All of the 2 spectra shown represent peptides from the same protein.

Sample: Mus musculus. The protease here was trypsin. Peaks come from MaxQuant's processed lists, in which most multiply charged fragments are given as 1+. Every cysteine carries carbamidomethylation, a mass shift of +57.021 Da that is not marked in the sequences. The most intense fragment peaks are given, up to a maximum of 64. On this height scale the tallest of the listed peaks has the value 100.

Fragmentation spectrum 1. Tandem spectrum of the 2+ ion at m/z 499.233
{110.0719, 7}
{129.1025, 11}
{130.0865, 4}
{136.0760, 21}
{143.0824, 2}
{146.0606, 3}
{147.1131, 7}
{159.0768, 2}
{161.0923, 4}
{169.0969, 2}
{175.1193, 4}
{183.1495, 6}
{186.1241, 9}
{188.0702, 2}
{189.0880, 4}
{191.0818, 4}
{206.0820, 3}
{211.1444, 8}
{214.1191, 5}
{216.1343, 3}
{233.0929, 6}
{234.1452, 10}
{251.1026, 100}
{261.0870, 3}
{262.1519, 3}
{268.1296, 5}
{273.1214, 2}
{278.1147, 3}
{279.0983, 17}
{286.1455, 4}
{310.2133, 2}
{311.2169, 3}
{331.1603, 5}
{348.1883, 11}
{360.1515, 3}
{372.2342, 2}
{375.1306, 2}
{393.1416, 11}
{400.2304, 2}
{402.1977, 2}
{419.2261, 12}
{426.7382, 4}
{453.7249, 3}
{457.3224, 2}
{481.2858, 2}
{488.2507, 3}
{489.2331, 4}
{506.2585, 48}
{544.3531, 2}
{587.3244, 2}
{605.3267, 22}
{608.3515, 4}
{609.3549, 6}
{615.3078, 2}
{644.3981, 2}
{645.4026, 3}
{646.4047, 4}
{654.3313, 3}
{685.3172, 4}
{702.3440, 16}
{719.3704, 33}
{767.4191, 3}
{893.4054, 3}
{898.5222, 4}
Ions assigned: 251.1026 a2+, 506.2585 y5+, 719.3704 y7+, 605.3267 y6+, 136.0760 Imm-Y, 279.0983 b2+, 702.3440 y7-NH3+, 419.2261 y4+, 129.1025 y1-H2O+, 348.1883 y3+, 393.1416 b3+, 234.1452 y2+, 186.1241 NV-CO internal, 147.1131 y1+, 331.1603 y3-NH3+, 214.1191 NV internal, 489.2331 y5-NH3+, 130.0865 y1-NH3+, 278.1147 YN internal, 261.0870 b2-H2O+, 488.2507 y5-H2O+, 360.1515 SANS internal, 216.1343 y2-H2O+, 273.1214 SAN internal, 375.1306 b3-H2O+, 159.0768 SA internal, 402.1977 y4-NH3+
Match: DYNVSANSK
Est. probability: 99%
Runners-up: none

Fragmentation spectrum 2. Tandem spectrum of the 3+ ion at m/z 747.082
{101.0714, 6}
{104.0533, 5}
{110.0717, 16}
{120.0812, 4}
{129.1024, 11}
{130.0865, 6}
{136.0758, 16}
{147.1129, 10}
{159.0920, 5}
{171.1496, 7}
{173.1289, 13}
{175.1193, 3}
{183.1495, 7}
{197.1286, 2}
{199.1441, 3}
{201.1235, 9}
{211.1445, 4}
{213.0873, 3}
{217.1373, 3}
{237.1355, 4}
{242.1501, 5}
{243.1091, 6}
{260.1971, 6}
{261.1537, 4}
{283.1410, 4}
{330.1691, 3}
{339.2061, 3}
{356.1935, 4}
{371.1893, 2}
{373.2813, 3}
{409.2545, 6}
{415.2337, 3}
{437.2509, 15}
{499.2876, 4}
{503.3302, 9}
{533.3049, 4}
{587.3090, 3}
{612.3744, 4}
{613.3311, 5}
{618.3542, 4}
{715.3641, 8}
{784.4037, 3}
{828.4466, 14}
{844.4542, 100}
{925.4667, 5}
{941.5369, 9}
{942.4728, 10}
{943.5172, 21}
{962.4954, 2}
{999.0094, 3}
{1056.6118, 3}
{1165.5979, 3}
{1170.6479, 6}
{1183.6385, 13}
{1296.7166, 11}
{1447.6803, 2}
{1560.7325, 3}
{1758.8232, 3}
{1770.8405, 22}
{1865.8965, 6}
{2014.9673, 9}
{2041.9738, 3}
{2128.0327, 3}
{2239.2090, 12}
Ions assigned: 844.4542 y7+, 943.5172 y8+, 828.4466 b7+, 173.1289 TV-CO internal, 1183.6385 b10+, 1296.7166 b11+, 503.3302 y4+, 941.5369 b8+, 201.1235 TV internal, 715.3641 b6+, 101.0714 Imm-Q, 243.1091 QN internal, 1170.6479 y10+, 242.1501 QL internal, 356.1935 IQN internal, 618.3542 y5+, 499.2876 KEQL internal, 1056.6118 y9+, 175.1193 y1+, 330.1691 b3+, 213.0873 b2-H2O+, 587.3090 b5+, 197.1286 VP internal
Match: (+42.01)-STVKEQLIQNLVPEDKLSR
Est. probability: 99%
Runners-up: none

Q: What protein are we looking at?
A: L-lactate dehydrogenase C chain (Ldhc, P00342).

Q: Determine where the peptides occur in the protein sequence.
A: STVKEQLIQNLVPEDKLSR (2-20), DYNVSANSK (82-90).

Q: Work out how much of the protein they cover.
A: 8% (28 of 332 residues).